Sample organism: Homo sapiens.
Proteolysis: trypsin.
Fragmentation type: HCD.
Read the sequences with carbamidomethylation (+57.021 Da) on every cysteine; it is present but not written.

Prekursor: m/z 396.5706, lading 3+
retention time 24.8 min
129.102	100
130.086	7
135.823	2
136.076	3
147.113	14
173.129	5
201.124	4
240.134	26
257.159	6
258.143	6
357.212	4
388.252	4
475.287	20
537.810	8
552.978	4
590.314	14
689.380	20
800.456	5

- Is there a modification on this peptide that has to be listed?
  Nope.

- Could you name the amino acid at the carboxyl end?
  That is lysine (K).

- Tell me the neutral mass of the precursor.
  1186.690 Da, obtained as 3 × (m/z − 1.00728).

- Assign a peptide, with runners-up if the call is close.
  LKEKVDSLQK
Match confidence: 99%

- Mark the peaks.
  129.102 [y_1-H2O]; 130.086 [y_1-NH3]; 147.113 [y_1]; 173.129 [int SL-CO]; 201.124 [int SL]; 257.159 [y_2-H2O]; 258.143 [y_2-NH3]; 357.212 [b_6^2]; 388.252 [y_3]; 475.287 [y_4]; 537.810 [y_9^2]; 590.314 [y_5]; 689.380 [y_6]; 800.456 [b_7]

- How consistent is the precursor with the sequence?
  The calculated m/z equals 396.5713; accordingly, the error equals -1.8 ppm.

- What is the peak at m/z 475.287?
  The ion observed at m/z 475.287 is y_4. It represents the last 4 residues (SLQK), charge 1+.

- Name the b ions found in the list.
  b6 and b7.